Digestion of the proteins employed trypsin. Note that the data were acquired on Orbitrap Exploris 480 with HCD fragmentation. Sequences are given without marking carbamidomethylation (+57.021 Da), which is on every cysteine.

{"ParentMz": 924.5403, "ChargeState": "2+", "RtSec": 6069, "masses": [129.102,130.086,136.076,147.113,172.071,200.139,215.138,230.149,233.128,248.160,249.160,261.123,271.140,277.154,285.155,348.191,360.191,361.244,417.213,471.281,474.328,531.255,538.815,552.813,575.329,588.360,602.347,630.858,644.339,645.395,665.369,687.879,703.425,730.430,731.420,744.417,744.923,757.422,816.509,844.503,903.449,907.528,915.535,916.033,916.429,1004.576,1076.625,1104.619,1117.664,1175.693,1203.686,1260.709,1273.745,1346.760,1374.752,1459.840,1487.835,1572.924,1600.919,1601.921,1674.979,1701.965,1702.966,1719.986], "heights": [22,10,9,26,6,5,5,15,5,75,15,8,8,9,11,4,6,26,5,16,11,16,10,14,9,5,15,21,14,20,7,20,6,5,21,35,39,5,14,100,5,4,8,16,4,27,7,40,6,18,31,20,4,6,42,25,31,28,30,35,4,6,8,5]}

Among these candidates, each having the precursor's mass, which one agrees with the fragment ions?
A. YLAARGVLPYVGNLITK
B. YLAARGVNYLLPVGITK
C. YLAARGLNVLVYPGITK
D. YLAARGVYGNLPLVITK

A.

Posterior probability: 0.99
Interpreted peaks: 129.102 [y1-H2O] | 130.086 [y1-NH3] | 136.076 [immonium Y] | 147.113 [y1] | 172.071 [internal GN] | 215.138 [internal IT] | 230.149 [y2-H2O] | 233.128 [internal PY-CO] | 248.160 [y2] | 249.160 [a2] | 261.123 [internal PY] | 271.140 [internal VGN] | 277.154 [b2] | 285.155 [internal GNL] | 348.191 [b3] | 360.191 [internal PYV] | 361.244 [y3] | 417.213 [internal PYVG] | 471.281 [b9++] | 474.328 [y4] | 531.255 [internal PYVGN] | 552.813 [b10++] | 575.329 [b5] | 602.347 [b11++] | 630.858 [b12++] | 644.339 [internal PYVGNL] | 645.395 [y6] | 687.879 [b13++] | 703.425 [a7] | 731.420 [b7] | 744.417 [b14++] | 744.923 [b14++ 13C] | 816.509 [a8] | 844.503 [b8] | 907.528 [y8] | 915.535 [p-H2O++] | 916.033 [p-NH3++] | 1004.576 [y9] | 1076.625 [a10] | 1104.619 [b10] | 1117.664 [y10] | 1175.693 [a11] | 1203.686 [b11] | 1260.709 [b12] | 1273.745 [y12] | 1346.760 [a13] | 1374.752 [b13] | 1459.840 [a14] | 1487.835 [b14] | 1572.924 [a15] | 1600.919 [b15] | 1601.921 [b15 13C] | 1701.965 [b16] | 1702.966 [b16 13C]